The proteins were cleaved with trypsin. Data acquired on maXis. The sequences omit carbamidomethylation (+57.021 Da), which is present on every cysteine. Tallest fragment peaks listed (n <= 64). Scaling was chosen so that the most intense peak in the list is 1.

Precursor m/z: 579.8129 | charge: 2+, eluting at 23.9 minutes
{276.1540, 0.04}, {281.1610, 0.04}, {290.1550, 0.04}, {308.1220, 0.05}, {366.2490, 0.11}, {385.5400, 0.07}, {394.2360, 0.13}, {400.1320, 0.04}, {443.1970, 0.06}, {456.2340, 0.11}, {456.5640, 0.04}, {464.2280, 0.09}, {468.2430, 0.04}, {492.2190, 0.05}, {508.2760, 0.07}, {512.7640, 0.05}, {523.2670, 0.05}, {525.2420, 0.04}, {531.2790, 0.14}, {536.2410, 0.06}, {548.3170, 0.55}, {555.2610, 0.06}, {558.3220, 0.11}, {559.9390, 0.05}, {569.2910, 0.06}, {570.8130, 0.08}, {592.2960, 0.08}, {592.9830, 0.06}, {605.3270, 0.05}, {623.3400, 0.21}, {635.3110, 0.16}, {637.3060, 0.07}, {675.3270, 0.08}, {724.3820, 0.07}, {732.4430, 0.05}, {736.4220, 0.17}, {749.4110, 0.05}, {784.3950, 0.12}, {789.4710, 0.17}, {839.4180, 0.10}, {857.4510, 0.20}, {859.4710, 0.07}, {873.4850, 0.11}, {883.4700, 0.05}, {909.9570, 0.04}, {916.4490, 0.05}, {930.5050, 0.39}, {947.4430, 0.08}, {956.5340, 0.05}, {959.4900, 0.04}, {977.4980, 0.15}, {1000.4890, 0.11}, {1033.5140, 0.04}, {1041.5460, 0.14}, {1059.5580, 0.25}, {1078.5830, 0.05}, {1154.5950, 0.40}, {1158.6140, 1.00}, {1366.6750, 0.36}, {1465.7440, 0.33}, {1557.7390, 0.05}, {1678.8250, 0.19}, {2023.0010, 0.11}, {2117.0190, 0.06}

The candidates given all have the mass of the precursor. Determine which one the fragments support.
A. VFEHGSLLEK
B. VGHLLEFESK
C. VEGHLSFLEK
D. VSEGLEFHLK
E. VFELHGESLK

Selected: C, VEGHLSFLEK. Matched b and y fragment ions: 3 for A, 1 for B, 7 for C, 1 for D and 1 for E.

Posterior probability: 0.99
Annotated peaks: 276.1540 [y2], 570.8130 [precursor-H2O++], 605.3270 [y5-H2O], 623.3400 [y5], 736.4220 [y6], 873.4850 [y7], 883.4700 [b8], 930.5050 [y8], 1041.5460 [y9-H2O], 1059.5580 [y9], 1158.6140 [precursor]